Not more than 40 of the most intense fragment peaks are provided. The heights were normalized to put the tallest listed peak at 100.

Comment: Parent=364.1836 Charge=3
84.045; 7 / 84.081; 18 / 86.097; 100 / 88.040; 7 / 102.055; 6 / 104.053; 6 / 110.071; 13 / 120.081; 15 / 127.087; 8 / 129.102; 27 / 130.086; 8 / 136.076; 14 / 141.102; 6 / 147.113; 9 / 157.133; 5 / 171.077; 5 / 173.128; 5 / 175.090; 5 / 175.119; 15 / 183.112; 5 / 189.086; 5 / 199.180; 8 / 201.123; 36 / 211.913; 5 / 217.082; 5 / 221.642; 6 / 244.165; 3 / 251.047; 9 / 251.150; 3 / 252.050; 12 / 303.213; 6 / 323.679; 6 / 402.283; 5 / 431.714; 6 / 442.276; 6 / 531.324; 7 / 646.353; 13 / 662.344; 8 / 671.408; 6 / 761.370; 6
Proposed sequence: DLTDDEVKR, probability 0.99
PTMs: none; Calculated mass: 1089.5302 Da; Mass error: -1.1 ppm; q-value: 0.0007; Precursor neutral mass: 1089.529 Da; Residues whose order the peaks leave open: D1-L2
Fragment annotation: y1 +R at 175.119, y2 +K at 303.213, y3 +V at 402.283, y4 +E at 531.324, y5 +D at 646.353, y5 2+ at 323.679, y6 +D at 761.370, y7 2+ +T at 431.714, a1 at 88.040, a2 at 201.123, internal TD-CO at 189.086, internal TD at 217.082, immonium E-H2O at 84.045, immonium K-NH3 at 84.081, immonium L/I at 86.097, immonium E at 102.055

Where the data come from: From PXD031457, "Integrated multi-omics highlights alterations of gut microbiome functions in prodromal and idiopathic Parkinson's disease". Sample conditions: organism: human gut metagenome; material: feces. Cleavage enzyme: trypsin. Instrument used: Q Exactive HF.